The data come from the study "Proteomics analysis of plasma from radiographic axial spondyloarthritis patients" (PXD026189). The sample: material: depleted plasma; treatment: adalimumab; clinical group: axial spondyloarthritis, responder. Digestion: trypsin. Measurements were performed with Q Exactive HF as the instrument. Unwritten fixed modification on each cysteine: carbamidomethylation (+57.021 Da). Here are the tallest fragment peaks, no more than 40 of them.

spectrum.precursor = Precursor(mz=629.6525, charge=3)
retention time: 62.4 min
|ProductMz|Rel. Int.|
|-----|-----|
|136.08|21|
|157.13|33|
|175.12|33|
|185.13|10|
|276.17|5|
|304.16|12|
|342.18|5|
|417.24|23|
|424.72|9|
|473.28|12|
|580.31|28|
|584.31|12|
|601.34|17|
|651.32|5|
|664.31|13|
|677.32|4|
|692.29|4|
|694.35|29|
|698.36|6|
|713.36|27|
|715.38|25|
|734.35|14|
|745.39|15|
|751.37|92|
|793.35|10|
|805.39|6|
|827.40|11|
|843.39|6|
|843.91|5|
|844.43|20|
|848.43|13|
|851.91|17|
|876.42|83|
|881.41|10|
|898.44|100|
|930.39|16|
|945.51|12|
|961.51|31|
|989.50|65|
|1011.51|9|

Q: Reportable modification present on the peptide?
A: None to report.

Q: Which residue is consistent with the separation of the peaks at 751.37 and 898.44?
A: A difference of 147.07 is observed; it matches phenylalanine (F), residue mass 147.07.

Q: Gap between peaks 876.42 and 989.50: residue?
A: They sit 113.08 apart, and that matches leucine or isoleucine (L/I) (residue mass 113.08).

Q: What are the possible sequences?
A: ALQERDYIFGNYIER
Reliability: confident
Other possibilities: -

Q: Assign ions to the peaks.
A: 136.08 Imm-Y, 157.13 a2, 175.12 y1, 185.13 b2, 304.16 y2, 417.24 y3, 580.31 y4, 677.32 y5-NH3, 694.35 y5, 713.36 b6, 734.35 y6-NH3, 751.37 y6, 843.39 y13-NH3++, 851.91 y13++, 876.42 b7, 881.41 y7-NH3, 898.44 y7, 961.51 a8, 989.50 b8, 1011.51 y8

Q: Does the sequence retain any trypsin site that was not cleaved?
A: Cleavage was missed after R5, for a total of 1.

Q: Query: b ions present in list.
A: b2, b6, b7 and b8.

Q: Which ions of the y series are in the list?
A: y1, y2, y3, y4, y5, y6, y7, y8 and y13.

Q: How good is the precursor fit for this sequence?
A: Theoretical m/z 629.6514; mass error +1.8 ppm.